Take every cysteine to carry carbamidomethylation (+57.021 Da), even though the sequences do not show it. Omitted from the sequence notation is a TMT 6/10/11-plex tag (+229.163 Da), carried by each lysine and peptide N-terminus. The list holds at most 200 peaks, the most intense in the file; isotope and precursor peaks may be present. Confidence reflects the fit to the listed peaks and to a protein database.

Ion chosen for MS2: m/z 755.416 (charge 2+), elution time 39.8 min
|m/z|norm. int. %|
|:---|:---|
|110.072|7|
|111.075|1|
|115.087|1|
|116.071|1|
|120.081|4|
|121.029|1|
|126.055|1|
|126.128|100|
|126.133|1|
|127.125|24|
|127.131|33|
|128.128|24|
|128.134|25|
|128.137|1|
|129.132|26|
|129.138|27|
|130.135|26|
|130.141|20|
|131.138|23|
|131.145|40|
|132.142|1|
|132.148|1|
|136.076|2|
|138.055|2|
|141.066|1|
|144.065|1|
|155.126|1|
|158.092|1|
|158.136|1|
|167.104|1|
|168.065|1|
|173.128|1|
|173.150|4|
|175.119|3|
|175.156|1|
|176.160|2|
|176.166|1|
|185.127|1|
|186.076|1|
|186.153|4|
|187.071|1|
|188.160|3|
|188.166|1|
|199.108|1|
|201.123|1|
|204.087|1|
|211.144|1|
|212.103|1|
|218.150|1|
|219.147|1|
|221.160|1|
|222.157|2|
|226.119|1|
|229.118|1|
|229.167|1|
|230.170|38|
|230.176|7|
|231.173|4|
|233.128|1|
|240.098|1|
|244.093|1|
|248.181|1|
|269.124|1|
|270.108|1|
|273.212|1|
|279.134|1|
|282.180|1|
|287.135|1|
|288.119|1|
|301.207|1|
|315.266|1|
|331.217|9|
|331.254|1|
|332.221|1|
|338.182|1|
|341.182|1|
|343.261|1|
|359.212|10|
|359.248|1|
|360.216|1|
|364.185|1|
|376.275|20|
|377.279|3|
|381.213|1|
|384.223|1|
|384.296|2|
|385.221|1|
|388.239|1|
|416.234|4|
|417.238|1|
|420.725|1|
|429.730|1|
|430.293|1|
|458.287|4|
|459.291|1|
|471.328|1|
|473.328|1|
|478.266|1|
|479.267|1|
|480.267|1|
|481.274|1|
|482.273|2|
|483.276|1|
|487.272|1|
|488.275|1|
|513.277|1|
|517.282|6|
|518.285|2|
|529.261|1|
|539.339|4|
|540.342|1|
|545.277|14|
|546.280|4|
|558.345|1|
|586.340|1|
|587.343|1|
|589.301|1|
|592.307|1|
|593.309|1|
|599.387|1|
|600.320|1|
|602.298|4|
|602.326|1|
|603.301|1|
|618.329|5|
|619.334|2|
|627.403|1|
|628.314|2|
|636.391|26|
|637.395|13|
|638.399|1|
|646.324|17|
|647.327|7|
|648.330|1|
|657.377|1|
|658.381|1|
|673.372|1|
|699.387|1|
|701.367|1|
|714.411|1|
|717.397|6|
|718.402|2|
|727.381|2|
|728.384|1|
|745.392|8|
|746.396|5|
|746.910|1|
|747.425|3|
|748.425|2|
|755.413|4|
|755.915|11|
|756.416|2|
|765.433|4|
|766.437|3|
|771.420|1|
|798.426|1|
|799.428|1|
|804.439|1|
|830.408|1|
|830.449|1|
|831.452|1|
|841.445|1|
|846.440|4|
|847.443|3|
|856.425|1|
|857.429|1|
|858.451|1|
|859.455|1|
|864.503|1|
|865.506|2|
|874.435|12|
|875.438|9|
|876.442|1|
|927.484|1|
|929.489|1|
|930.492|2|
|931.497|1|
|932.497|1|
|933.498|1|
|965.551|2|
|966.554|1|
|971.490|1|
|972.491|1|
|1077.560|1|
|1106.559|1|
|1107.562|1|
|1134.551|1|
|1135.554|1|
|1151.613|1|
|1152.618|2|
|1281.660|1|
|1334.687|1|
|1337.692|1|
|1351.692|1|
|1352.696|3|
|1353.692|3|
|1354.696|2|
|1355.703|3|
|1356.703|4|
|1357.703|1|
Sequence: EGETVEPYK
Conf.: secure
Modified residues: only the fixed ones; Matched intensity: 80%; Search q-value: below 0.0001; Neutral mass: 1508.817 Da; Residues the ladder does not order: none
Peak assignments:
| m/z | ion |
|---|---|
| 126.128 | reporter ion |
| 131.145 | reporter ion |
| 230.170 | intact tag |
| 127.131 | reporter ion |
| 129.138 | reporter ion |
| 129.132 | reporter ion |
| 636.391 | y3 |
| 130.135 | reporter ion |
| 128.134 | reporter ion |
| 128.128 | reporter ion |
| 127.125 | reporter ion |
| 131.138 | reporter ion |
| 130.141 | reporter ion |
| 376.275 | y1 |
| 646.324 | b4 |
| 545.277 | b3 |
| 637.395 | y3 M+1 |
| 874.435 | b6 |
| 359.212 | b1 |
| 875.438 | b6 M+1 |
| 331.217 | a1 |
| 745.392 | b5 |
| 647.327 | b4 M+1 |
| 717.397 | a5 |
| 517.282 | a3 |
| 618.329 | a4 |
| 746.396 | b5 M+1 |
| 546.280 | b3 M+1 |
| 846.440 | a6 |
| 755.413 | precursor++ |
| 231.173 | intact tag M+1 |
| 765.433 | y4 |
| 539.339 | y2 |
| 416.234 | b2 |
| 747.425 | y4-H2O |
| 377.279 | y1 M+1 |
| 847.443 | a6 M+1 |
| 766.437 | y4 M+1 |
| 718.402 | a5 M+1 |
| 628.314 | b4-H2O |
| 727.381 | b5-H2O |
| 518.285 | a3 M+1 |
| 965.551 | y6 |
| 619.334 | a4 M+1 |
| 748.425 | y4-H2O M+1 |
| 136.076 | imm Y |
| 876.442 | b6 M+2 |
| 332.221 | a1 M+1 |
| 864.503 | y5 |
| 360.216 | b1 M+1 |
| 856.425 | b6-H2O |
| 966.554 | y6 M+1 |
| 1151.613 | y8 |
| 201.123 | TV internal |
| 270.108 | GET-H2O internal |
| 288.119 | GET internal |
| 540.342 | y2 M+1 |
| 132.142 | reporter ion M+1 |
| 132.148 | reporter ion M+1 |
| 417.238 | b2 M+1 |
| 1135.554 | b8 M+1 |
| 728.384 | b5-H2O M+1 |
| 638.399 | y3 M+2 |
| 173.128 | TV-CO internal |
| 1134.551 | b8 |
| 187.071 | GE internal |
| 857.429 | b6-H2O M+1 |
| 1077.560 | y7-NH3 |
| 126.133 | reporter ion |
| 229.118 | VE internal |
| 648.330 | b4 M+2 |
| 128.137 | reporter ion |
| 359.248 | y1-NH3 |
| 1106.559 | a8 |
| 388.239 | a2 |
| 971.490 | b7 |

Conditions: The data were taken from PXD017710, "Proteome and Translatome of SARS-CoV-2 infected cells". Sample from Homo sapiens. Sample details: run type: fraction series; material: cells; fraction: 2. Protease for the digest: trypsin. Fragmentation was carried out by HCD, with Q Exactive HF as the instrument.